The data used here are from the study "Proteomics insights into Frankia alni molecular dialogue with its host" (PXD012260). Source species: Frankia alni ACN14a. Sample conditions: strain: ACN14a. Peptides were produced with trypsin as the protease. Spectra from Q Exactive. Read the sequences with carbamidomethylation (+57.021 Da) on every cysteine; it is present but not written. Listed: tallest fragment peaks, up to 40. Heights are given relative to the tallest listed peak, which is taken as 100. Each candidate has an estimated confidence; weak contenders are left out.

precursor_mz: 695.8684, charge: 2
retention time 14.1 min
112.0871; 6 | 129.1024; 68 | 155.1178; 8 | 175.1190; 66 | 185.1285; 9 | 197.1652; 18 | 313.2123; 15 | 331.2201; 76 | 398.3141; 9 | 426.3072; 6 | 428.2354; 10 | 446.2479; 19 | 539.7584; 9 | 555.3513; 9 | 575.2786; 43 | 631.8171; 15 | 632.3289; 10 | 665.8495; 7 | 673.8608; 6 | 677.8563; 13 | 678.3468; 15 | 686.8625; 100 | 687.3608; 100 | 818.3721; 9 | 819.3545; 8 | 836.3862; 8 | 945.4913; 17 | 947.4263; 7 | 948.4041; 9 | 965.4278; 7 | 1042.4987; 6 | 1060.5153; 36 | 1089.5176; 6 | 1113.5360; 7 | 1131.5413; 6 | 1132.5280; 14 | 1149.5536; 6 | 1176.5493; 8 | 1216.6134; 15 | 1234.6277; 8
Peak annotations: {"y1": 175.1190, "y2": 331.2201, "y3": 446.2479, "y7": 836.3862, "y8": 965.4278, "y9(2+)": 539.7584, "y10": 1149.5536, "y10(2+)": 575.2786, "y11(2+)": 631.8171, "b4": 426.3072, "b5": 555.3513, "b9": 945.4913, "b10": 1060.5153, "b11": 1216.6134, "y2-18": 313.2123, "y3-18": 428.2354, "y7-18": 818.3721, "y7-17": 819.3545, "y8-18": 947.4263, "y8-17": 948.4041, "y10-18": 1131.5413, "y10-17": 1132.5280, "b10-18": 1042.4987, "a4": 398.3141, "parent-18(2+)": 686.8625, "parent-17(2+)": 687.3608, "internal IA": 185.1285, "immonium R-17": 112.0871}
Candidate: KIAIETSSDDRR
Confidence: 99%
Modified residues: none | Elemental formula: C56H99N19O22 | Monoisotopic mass: 1389.7212 Da | Bond coverage: 8 of 11 | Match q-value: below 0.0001 | Protein: Molecular chaperone Hsp18 (Small heat shock protein) (Hsp18, Q0RIJ5) | Species: Frankia alni | Precursor neutral mass: 1389.722 Da